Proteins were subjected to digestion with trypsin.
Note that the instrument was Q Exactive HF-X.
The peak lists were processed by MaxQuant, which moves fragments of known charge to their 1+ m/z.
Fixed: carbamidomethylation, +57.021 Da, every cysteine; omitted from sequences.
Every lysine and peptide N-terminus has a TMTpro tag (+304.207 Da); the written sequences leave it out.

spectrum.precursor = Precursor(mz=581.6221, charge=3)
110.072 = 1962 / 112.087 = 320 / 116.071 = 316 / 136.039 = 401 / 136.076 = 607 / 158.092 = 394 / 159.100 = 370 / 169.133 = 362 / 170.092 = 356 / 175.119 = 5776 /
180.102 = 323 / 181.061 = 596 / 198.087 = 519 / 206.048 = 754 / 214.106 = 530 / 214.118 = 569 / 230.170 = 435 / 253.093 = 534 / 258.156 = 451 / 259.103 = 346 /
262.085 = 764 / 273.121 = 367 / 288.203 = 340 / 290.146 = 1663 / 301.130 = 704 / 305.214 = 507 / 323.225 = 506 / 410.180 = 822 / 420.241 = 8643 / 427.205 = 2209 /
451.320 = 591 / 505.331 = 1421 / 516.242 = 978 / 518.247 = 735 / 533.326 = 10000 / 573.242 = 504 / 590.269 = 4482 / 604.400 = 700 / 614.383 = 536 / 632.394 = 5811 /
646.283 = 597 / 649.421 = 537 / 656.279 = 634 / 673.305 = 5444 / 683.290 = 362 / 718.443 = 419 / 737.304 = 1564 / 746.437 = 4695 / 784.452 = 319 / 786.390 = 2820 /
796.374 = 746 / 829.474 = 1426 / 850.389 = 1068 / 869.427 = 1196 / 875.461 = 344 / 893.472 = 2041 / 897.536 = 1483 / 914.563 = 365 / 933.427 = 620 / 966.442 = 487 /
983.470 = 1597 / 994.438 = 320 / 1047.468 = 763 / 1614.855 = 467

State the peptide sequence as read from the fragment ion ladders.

For precursor m/z 581.6221 and charge 3+: neutral mass 1741.844 Da.

The y-ion series, read from the C-terminus, with a start of 19.018 (water plus a proton):
y1 175.119: +156.101 = R
y2 290.146: +115.027 = D
y3 427.205: +137.059 = H
y4 590.269: +163.064 = Y
y5 737.304: +147.035 = M(+15.99)
y6 850.389: +113.085 = L/I
From the last y ion to the intact peptide (MH+): 892.46 = a gap, left open

b series | from N-terminus | start H+ (1.007):
b1 420.241: +419.234 = D with the terminal +304.21
b2 533.326: +113.085 = L/I
b3 632.394: +99.068 = V
b4 746.437: +114.043 = N
b5 893.472: +147.035 = M(+15.99)

So the match is DIVNM(+15.99)LM(+15.99)YHDR, and its mass works out to 1741.845 Da. Telling L from I takes more than these masses.

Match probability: 99%
Peak identities: immonium H (110.072), immonium R-17 (112.087), immonium Y (136.076), y1-17 (158.092), y1 (175.119), y3^2 (214.106), int(VN) (214.118), int(HD) (253.093), int(NM(+15.99)) (262.085), y2-17 (273.121), y2 (290.146), int(YH) (301.130), whole tag (305.214), y3-17 (410.180), b1 (420.241), y3 (427.205), a2 (505.331), b2 (533.326), y4-17 (573.242), y4 (590.269), a3 (604.400), b3-18 (614.383), b3 (632.394), y5-64 (673.305), a4 (718.443), y5 (737.304), b4 (746.437), y6-64 (786.390), b5-64 (829.474), y6 (850.389), b5-18 (875.461), b5 (893.472), y7-64 (933.427), y8-64 (1047.468)